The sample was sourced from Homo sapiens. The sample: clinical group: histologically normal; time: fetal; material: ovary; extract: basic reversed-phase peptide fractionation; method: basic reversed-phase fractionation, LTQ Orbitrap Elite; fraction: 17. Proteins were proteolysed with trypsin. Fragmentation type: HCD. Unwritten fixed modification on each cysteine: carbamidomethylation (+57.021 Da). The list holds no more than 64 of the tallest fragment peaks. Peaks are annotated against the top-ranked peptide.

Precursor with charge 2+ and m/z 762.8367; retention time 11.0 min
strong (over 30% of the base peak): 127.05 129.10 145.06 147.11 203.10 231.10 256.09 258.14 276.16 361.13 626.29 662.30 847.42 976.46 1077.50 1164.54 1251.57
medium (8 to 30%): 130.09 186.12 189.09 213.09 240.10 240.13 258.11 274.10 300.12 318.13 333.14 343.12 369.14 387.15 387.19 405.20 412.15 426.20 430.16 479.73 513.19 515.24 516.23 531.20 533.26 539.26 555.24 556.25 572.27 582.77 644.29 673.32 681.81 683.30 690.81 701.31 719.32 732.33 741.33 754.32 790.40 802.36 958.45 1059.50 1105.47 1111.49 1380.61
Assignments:
mz,ion
129.10,y1-H2O
130.09,y1-NH3
145.06,b1
147.11,y1
186.12,int(GK)
189.09,int(ST)
203.10,int(TE-CO)
213.09,int(TE-H2O)
231.10,int(TE)
240.10,int(EQ-H2O)
256.09,b2-H2O
258.11,int(EQ)
258.14,y2-H2O
274.10,b2
276.16,y2
300.12,int(STE-H2O)
318.13,int(STE)
333.14,a3
343.12,b3-H2O
361.13,b3
369.14,int(EQE-H2O)
387.15,int(EQE)
387.19,y3-H2O
405.20,y3
430.16,b4-H2O
479.73,y8-H2O^2+
515.24,y4-H2O
516.23,y4-NH3
531.20,b5-H2O
533.26,y4
539.26,y9^2+
582.77,y10^2+
626.29,y11^2+
644.29,y5-H2O
662.30,y5
681.81,y12-H2O^2+
690.81,y12^2+
754.32,prec-NH3^2+
790.40,y6
847.42,y7
958.45,y8-H2O
976.46,y8
1059.50,y9-H2O
1077.50,y9
1164.54,y10
1251.57,y11
1380.61,y12
Suggested sequence: (carb)-TESSTEGKEQEEK (near certain, 99%)
Modified residues: carbamylation on the N-terminus
Mass error: +0.1 ppm
Bonds covered: 12 of 12
Protein: Matrin-3 (MATR3, P43243)
Neutral mass: 1523.659 Da
Order not fixed by the main ion series: none